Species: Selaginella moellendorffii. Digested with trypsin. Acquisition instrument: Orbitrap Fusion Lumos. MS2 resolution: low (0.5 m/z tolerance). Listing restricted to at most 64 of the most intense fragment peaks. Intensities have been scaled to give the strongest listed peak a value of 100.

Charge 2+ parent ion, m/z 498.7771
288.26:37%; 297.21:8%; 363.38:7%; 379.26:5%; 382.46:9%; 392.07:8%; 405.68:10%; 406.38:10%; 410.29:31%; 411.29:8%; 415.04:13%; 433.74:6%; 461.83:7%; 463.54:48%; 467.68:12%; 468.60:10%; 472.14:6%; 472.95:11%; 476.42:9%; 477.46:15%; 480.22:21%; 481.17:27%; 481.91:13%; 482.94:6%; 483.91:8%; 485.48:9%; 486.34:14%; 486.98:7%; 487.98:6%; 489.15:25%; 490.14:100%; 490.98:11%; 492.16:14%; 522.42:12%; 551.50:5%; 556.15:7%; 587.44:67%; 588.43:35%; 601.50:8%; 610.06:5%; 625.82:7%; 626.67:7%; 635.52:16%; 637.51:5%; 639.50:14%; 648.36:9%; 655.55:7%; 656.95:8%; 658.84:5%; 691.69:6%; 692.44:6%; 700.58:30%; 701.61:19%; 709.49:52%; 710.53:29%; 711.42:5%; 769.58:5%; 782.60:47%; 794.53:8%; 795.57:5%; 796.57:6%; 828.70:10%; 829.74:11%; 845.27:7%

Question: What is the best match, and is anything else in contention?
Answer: APQLPSDIR
Confidence: 0.99

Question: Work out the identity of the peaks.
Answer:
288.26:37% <y_2>; 297.21:8% <b_3>; 363.38:7% <unassigned>; 379.26:5% <unassigned>; 382.46:9% <unassigned>; 392.07:8% <unassigned>; 405.68:10% <unassigned>; 406.38:10% <unassigned>; 410.29:31% <b_4>; 411.29:8% <b_4 M+1>; 415.04:13% <y_7^2+>; 433.74:6% <unassigned>; 461.83:7% <unassigned>; 463.54:48% <y_8^2+>; 467.68:12% <unassigned>; 468.60:10% <unassigned>; 472.14:6% <unassigned>; 472.95:11% <unassigned>; 476.42:9% <unassigned>; 477.46:15% <unassigned>; 480.22:21% <unassigned>; 481.17:27% <unassigned>; 481.91:13% <unassigned>; 482.94:6% <unassigned>; 483.91:8% <unassigned>; 485.48:9% <unassigned>; 486.34:14% <unassigned>; 486.98:7% <unassigned>; 487.98:6% <unassigned>; 489.15:25% <unassigned>; 490.14:100% <unassigned>; 490.98:11% <unassigned>; 492.16:14% <unassigned>; 522.42:12% <unassigned>; 551.50:5% <unassigned>; 556.15:7% <unassigned>; 587.44:67% <y_5>; 588.43:35% <unassigned>; 601.50:8% <unassigned>; 610.06:5% <unassigned>; 625.82:7% <unassigned>; 626.67:7% <unassigned>; 635.52:16% <unassigned>; 637.51:5% <unassigned>; 639.50:14% <unassigned>; 648.36:9% <unassigned>; 655.55:7% <unassigned>; 656.95:8% <unassigned>; 658.84:5% <unassigned>; 691.69:6% <unassigned>; 692.44:6% <b_7-17>; 700.58:30% <y_6>; 701.61:19% <unassigned>; 709.49:52% <b_7>; 710.53:29% <b_7 M+1>; 711.42:5% <unassigned>; 769.58:5% <unassigned>; 782.60:47% <unassigned>; 794.53:8% <a_8>; 795.57:5% <unassigned>; 796.57:6% <unassigned>; 828.70:10% <y_7>; 829.74:11% <unassigned>; 845.27:7% <unassigned>

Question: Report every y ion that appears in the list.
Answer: y2, y5, y6, y7 and y8.